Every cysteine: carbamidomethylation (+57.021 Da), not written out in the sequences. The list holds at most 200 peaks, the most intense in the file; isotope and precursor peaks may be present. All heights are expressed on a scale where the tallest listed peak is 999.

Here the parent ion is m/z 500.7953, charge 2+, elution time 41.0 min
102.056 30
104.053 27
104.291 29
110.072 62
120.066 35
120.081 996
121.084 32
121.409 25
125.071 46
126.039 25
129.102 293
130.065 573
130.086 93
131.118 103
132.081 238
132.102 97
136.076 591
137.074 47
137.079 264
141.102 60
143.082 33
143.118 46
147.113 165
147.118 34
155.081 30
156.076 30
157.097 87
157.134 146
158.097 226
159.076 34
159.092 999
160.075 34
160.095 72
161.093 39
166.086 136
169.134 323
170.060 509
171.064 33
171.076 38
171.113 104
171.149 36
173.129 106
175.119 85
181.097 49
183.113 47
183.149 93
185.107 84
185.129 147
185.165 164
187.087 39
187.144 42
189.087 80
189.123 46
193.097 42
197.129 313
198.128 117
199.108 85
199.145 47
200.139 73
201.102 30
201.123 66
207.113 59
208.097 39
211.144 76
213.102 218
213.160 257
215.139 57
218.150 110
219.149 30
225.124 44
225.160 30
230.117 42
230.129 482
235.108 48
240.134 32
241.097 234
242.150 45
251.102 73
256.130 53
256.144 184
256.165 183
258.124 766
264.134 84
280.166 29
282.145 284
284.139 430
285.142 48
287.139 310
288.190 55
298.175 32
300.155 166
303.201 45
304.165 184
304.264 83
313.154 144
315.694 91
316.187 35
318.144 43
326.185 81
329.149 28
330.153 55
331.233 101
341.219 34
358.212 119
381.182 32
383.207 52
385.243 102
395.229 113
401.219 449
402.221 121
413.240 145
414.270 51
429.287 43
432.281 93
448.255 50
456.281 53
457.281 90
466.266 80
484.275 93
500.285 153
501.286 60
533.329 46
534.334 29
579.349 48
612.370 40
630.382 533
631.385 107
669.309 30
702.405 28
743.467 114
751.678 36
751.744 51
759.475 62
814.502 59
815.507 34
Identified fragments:
129.102 → y1-H2O
130.086 → y1-NH3
147.113 → y1
159.092 → immonium W
160.095 → immonium W 13C
200.139 → y2-H2O
201.123 → y2-NH3
218.150 → y2
230.129 → a2
258.124 → b2
282.145 → PTT-H2O internal
298.175 → TTL-H2O internal
300.155 → PTT internal
315.694 → y6++
316.187 → TTL internal
331.233 → y3
413.240 → IPTT internal
414.270 → y4-H2O
432.281 → y4
484.275 → PTTLA internal
533.329 → y5
534.334 → y5 13C
612.370 → y6-H2O
630.382 → y6
631.385 → y6 13C
743.467 → y7
814.502 → y8
815.507 → y8 13C
Likeliest peptide: WAIPTTLAK
Probability: 99%
Theoretical neutral mass: 999.5753 Da
Share of listed intensity explained: 30%
Precursor neutral mass: 999.576 Da
Order not fixed by the main ion series: none

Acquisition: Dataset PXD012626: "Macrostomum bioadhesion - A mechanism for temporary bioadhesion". Taxonomy: Macrostomum lignano. Peptides were produced with trypsin as the protease. Fragmentation was carried out by HCD, with Q Exactive as the instrument.